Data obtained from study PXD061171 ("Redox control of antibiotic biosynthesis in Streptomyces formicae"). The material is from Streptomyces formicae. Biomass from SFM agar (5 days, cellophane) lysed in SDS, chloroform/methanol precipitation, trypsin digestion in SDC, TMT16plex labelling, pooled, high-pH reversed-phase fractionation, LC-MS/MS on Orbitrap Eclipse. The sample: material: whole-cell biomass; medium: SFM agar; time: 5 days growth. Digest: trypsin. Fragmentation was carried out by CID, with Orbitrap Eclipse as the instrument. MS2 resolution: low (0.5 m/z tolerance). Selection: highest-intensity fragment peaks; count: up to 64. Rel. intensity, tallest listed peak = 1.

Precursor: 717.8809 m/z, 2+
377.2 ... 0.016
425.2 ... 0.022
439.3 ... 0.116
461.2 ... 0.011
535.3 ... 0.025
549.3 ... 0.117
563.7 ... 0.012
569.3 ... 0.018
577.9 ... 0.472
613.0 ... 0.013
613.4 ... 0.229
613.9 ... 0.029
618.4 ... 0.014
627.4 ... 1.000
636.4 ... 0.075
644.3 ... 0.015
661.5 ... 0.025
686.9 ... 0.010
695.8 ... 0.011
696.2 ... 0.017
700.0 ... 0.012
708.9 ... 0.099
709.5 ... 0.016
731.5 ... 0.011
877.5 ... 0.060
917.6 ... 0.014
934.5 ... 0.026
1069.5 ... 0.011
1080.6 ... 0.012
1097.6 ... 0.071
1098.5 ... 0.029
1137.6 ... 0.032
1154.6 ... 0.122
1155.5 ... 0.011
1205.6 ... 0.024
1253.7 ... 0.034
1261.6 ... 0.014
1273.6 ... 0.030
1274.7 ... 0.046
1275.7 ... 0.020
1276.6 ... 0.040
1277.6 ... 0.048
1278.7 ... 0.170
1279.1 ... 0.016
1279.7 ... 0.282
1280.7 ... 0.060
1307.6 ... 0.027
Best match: (tmtpro)-RTVSEGYGVY [0.99]
PTMs: a TMTpro tag on the N-terminus; Molecular formula: C58[13C]7H100N14[15N]2O20; Monoisotopic mass: 1433.7475 Da; Precursor error: -0.2 ppm; Species: Streptomyces formicae; Measured neutral mass: 1433.747 Da; Order taken from the database: R1-V3, S4-E5
Assignments: 661.5 b3 +(tmtpro)-RTV | 877.5 b5 +SE | 439.3 b5++ | 934.5 b6 +G | 1097.6 b7 +Y | 549.3 b7++ | 1154.6 b8 +G | 577.9 b8++ | 1253.7 b9 +V | 627.4 b9++ | 731.5 b4-NH3 | 1137.6 b8-NH3 | 708.9 p-H2O++ | 1098.5 b7 isotope | 1155.5 b8 isotope